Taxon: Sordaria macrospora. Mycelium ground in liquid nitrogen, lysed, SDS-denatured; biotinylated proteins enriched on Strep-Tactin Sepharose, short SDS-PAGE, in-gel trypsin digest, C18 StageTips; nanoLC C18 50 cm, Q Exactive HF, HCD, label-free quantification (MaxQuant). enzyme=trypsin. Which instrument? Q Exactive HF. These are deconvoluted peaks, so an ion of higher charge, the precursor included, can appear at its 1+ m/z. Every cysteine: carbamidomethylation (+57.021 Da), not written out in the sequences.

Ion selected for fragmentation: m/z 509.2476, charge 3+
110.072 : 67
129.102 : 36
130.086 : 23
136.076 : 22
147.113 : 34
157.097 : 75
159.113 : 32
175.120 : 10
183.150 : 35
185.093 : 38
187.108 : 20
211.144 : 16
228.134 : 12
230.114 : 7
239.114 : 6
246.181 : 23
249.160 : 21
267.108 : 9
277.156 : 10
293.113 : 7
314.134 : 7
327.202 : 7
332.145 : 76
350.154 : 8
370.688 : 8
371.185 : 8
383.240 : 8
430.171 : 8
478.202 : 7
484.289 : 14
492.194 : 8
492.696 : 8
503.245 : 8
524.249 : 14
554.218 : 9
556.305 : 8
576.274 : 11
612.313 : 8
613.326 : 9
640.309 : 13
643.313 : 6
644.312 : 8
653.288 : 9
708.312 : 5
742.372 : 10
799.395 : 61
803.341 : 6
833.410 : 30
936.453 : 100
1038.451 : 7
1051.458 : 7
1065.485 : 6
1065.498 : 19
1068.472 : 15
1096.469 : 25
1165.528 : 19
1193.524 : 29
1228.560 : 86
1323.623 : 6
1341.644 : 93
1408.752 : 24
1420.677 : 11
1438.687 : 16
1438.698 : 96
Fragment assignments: 110.072 is H immonium, 129.102 is y1-H2O, 130.086 is y1-NH3, 136.076 is Y immonium, 147.113 is y1, 157.097 is a2, 183.150 is int(PL-CO), 185.093 is b2, 211.144 is int(PL), 239.114 is int(TH), 246.181 is y2, 249.160 is int(LY-CO), 267.108 is int(EH), 277.156 is int(LY), 293.113 is int(YE), 383.240 is y3, 430.171 is int(YEH), 484.289 is y4, 503.245 is p-H2O(3+), 524.249 is y9-H2O(2+), 613.326 is y5, 640.309 is int(PLYEH), 742.372 is y6, 799.395 is y7, 936.453 is y8, 1065.498 is y9, 1228.560 is y10, 1323.623 is y11-H2O, 1341.644 is y11, 1420.677 is y12-H2O, 1438.698 is y12
Rank 1: SPLYEHGEETHVK (0.99)
Modified residues: none
Monoisotopic mass: 1524.7209 Da
Mass error: +0.1 ppm
Backbone bonds with an ion: 12 of 12
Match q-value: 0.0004
Source protein: ACT domain-containing protein (SMACR_02388, A0A8S8ZRP7)
Residues: 292-304
Organism: Sordaria macrospora
Order not shown by the fragments: none